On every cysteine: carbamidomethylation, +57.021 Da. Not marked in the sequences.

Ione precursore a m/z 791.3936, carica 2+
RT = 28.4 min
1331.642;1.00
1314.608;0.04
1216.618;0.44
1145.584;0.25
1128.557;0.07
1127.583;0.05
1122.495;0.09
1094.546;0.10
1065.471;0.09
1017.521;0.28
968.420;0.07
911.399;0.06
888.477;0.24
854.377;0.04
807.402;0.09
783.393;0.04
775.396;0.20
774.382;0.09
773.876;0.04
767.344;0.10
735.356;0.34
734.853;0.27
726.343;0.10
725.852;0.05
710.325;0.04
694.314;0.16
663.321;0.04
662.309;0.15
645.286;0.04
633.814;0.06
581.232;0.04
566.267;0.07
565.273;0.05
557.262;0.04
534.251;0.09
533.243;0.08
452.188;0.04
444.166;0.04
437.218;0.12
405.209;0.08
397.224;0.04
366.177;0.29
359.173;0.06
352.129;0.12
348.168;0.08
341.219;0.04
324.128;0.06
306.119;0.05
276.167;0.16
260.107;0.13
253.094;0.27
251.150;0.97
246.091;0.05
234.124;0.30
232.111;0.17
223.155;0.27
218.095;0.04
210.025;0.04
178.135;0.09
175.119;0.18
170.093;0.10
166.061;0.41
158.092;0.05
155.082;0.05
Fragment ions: 175.119 y1 +R, 276.167 y2 +T, 405.209 y3 +E, 534.251 y4 +E, 662.309 y5 +Q, 775.396 y6 +L, 888.477 y7 +L, 1017.521 y8 +E, 1145.584 y9 +Q, 1216.618 y10 +A, 1331.642 y11 +D, 734.853 y12(2+) +H, 251.150 b2 +LH, 366.177 b3 +D, 437.218 b4 +A, 565.273 b5 +Q, 694.314 b6 +E, 807.402 b7 +L, 158.092 y1-17, 645.286 y5-17, 1128.557 y9-17, 1314.608 y11-17, 725.852 y12-18(2+), 726.343 y12-17(2+), 348.168 b3-18, 223.155 a2, 253.094 int(HD), 324.128 int(HDA), 452.188 int(HDAQ), 735.356 y12(2+) isotope
Leading candidate: LHDAQELLQEETR
Assignment confidence: 99%
Mods: none | Formula: C66H108N20O25 | Calculated mass: 1580.7794 Da | Precursor error: -4.3 ppm | Matched intensity: 70% | Bonds covered: 12 of 12 | Protein match: Myosin-14 (MYH14, Q7Z406) | Cleavage: one end was not made by the enzyme | Residues whose order the peaks leave open: none

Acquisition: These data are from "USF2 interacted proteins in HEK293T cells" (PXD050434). Sampled organism(s): Homo sapiens. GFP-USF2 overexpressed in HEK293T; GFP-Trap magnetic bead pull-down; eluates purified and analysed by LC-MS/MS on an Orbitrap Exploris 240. Conditions of this sample: strain: HEK293T; material: cells; genotype: overexpression of GFP-USF2; treatment: GFP-Trap pull-down (bait GFP-USF2); extract: GFP-Trap eluate. Proteins were subjected to digestion with trypsin. Measured on Orbitrap Exploris 240 (HCD).